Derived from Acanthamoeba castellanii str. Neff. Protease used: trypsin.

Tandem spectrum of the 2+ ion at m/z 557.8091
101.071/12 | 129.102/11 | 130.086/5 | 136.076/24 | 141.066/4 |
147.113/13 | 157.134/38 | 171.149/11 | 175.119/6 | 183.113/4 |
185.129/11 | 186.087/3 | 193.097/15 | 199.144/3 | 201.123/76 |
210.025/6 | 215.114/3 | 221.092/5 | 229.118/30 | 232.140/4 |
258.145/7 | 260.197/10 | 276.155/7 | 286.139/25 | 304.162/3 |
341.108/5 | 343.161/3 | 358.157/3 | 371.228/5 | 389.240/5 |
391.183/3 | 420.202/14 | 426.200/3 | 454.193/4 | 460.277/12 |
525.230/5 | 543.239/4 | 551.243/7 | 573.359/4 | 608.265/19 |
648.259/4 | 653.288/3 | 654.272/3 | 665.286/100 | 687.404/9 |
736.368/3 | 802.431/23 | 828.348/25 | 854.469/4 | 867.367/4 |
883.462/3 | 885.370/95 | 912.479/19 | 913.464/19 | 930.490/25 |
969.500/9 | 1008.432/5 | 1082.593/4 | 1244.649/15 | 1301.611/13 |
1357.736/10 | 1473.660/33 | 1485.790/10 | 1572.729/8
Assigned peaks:
147.113: y1+
260.197: y2+
389.240: y3+
460.277: y4+
573.359: y5+
687.404: y6+
802.431: y7+
930.490: y8+
185.129: b2+
129.102: y1-H2O+
130.086: y1-NH3+
371.228: y3-H2O+
912.479: y8-H2O+
913.464: y8-NH3+
525.230: b5-NH3+
157.134: a2+
343.161: int(DNL)
101.071: immonium Q
Proposed sequence: ALQDNLAEIK [99%]
Monoisotopic mass: 1113.6030 Da; Precursor error: +0.6 ppm; Bond coverage: 8 of 9; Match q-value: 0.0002; Species: Acanthamoeba castellanii
Apparently also in the isolation window: DLGYGGMGMGR/2 at m/z 557.24, with y1+ 175.119, b2+ 229.118, y2+ 232.140, b3+ 286.139, y4+ 420.202, y5+ 551.243, y6+ 608.265, y7+ 665.286, y8+ 828.348, y9+ 885.370